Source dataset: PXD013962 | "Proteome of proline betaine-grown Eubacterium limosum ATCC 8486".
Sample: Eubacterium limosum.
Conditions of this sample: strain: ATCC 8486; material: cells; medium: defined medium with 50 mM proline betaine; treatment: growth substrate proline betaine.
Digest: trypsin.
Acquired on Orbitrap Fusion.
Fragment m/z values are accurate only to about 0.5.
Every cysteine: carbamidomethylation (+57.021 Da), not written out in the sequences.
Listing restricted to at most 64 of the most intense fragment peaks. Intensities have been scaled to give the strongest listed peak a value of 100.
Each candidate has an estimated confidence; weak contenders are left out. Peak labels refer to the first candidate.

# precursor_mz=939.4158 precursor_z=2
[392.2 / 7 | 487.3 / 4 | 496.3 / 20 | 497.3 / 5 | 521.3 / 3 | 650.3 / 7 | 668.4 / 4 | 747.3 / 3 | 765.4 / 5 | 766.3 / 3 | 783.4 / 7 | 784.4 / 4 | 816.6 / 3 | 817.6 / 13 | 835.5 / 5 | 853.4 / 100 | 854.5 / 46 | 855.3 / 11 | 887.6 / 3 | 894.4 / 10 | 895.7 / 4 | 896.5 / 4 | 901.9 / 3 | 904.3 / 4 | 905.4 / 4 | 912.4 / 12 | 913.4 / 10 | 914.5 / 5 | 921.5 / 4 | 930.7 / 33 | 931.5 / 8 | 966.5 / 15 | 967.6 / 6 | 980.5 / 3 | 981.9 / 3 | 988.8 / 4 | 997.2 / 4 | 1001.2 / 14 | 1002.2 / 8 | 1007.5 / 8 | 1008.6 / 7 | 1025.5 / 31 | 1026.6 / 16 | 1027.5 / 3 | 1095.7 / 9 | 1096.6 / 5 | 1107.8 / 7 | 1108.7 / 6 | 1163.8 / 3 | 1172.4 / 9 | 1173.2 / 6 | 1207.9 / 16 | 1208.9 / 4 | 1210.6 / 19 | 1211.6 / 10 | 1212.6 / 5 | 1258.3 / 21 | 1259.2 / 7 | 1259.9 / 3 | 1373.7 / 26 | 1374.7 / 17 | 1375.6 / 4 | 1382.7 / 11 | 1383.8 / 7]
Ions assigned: 496.3 is y(4) | 853.4 is y(7) | 966.5 is y(8) | 1095.7 is y(9) | 1210.6 is y(10) | 1373.7 is y(11) | 817.6 is y(13)++ | 392.2 is b(3) | 668.4 is b(5) | 783.4 is b(6) | 912.4 is b(7) | 1025.5 is b(8) | 1382.7 is b(11) | 835.5 is y(7)-H2O | 487.3 is b(4)-H2O | 650.3 is b(5)-H2O | 765.4 is b(6)-H2O | 894.4 is b(7)-H2O | 1007.5 is b(8)-H2O | 930.7 is precursor-H2O++ | 497.3 is y(4) isotope | 784.4 is b(6) isotope | 854.5 is y(7) isotope | 967.6 is y(8) isotope | 1008.6 is b(8)-H2O isotope | 1026.6 is b(8) isotope | 1096.6 is y(9) isotope | 1211.6 is y(10) isotope | 1374.7 is y(11) isotope | 1383.8 is b(11) isotope
Proposed sequence: EDFIYDEIPMEPHDK (99%)
Mods: none | Molecular formula: C84H120N18O29S | Theoretical neutral mass: 1876.8189 Da | Precursor error: -1.0 ppm | Bonds covered: 8 of 14 | Order taken from the database: E1-D2, P9-E11, P12-K15